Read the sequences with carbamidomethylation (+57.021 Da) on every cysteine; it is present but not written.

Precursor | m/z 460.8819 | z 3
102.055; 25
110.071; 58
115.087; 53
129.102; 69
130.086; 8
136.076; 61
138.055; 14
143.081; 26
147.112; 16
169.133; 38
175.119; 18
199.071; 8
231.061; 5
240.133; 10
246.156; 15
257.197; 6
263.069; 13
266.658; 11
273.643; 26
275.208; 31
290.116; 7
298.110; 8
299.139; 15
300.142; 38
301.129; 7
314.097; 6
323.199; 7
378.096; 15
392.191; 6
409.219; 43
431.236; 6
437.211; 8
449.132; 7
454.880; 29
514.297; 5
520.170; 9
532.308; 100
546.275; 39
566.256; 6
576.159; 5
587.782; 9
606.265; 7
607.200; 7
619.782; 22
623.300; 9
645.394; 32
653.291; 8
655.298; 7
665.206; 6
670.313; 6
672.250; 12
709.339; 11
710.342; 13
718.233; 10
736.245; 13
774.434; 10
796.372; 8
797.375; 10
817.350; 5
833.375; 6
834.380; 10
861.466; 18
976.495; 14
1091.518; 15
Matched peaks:
147.112: y1+
275.208: y2+
532.308: y5+
266.658: y5++
645.394: y6+
323.199: y6++
774.434: y7+
861.466: y8+
431.236: y8++
976.495: y9+
1091.518: y10+
619.782: y11++
655.298: y12++
143.081: b2+
290.116: b3+
520.170: b5+
607.200: b6+
736.245: b7+
129.102: y1-H2O+
130.086: y1-NH3+
257.197: y2-H2O+
514.297: y5-H2O+
587.782: y11-CH4SO++
623.300: y12-CH4SO++
672.250: b7-CH4SO+
718.233: b7-H2O+
115.087: a2+
454.880: precursor-H2O+++
378.096: int(M(ox)DN(deam))
449.132: int(AM(ox)DN(deam))
102.055: imm. E
Leading candidate: AAM(ox)DN(deam)SEIAGEKK (confident, 99%)
Calculated mass: 1379.6239 Da | Cleavages seen: 10 of 12 | Protein: MICOS complex subunit MIC60 (IMMT, Q16891) | Location: 258-270

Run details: The sample comes from Homo sapiens. Recorded for this sample: material: right atrium biopsy; clinical group: mitral valve regurgitation; fraction: 5. The peptides result from digestion with trypsin. Fragmentation was carried out by HCD, with Q Exactive as the instrument.